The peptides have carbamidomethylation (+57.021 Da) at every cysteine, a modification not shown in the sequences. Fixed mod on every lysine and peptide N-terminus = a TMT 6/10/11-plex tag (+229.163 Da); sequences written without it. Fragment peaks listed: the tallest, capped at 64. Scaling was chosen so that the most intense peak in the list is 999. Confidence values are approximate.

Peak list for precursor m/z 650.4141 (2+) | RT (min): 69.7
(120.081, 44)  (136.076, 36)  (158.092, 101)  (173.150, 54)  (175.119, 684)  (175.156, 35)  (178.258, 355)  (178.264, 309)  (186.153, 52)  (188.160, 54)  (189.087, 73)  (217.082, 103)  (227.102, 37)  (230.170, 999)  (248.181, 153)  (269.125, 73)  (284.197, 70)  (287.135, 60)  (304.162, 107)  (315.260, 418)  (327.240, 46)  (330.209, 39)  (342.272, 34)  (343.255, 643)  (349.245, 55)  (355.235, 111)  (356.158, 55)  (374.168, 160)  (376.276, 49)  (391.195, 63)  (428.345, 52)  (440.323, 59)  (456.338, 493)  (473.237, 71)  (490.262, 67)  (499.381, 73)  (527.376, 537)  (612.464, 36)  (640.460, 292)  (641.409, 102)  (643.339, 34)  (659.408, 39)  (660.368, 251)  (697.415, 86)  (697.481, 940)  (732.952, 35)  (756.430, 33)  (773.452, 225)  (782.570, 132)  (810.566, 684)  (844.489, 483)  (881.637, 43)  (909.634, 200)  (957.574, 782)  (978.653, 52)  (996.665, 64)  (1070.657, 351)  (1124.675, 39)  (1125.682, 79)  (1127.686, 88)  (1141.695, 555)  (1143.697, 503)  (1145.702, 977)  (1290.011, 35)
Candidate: LLALGLVSER
Assignment confidence: secure
Not ruled out: none close
Molecular formula: C56[13C]4H107N14[15N]O16
Calculated monoisotopic mass: 1298.8125 Da
Precursor error: +0.9 ppm
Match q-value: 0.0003
Residues whose order the peaks leave open: none
Annotated peaks:
y1+ 175.119
y2+ 304.162
y3+ 391.195
y4+ 490.262
y6+ 660.368
y7+ 773.452
y8+ 844.489
y9+ 957.574
b1+ 343.255
b2+ 456.338
b3+ 527.376
b4+ 640.460
b5+ 697.481
b6+ 810.566
b7+ 909.634
b8+ 996.665
y1-NH3+ 158.092
y2-NH3+ 287.135
y3-NH3+ 374.168
y4-NH3+ 473.237
y6-NH3+ 643.339
y7-NH3+ 756.430
b8-H2O+ 978.653
a1+ 315.260
a2+ 428.345
a3+ 499.381
a4+ 612.464
a6+ 782.570
a7+ 881.637
p-H2O++ 641.409
internal SE-CO 189.087
internal SE 217.082
internal LGL 284.197
internal LALG 355.235
cleaved tag 230.170

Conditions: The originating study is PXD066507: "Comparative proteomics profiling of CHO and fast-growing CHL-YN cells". The sample comes from Cricetulus griseus. The sample: tmt channels: CHO-K1-IgG cells, CHL-YN-IgG cells, lung tissue (triplicates); fraction: 23. Proteolysis was carried out with trypsin. Instrument: Orbitrap Fusion Lumos, HCD.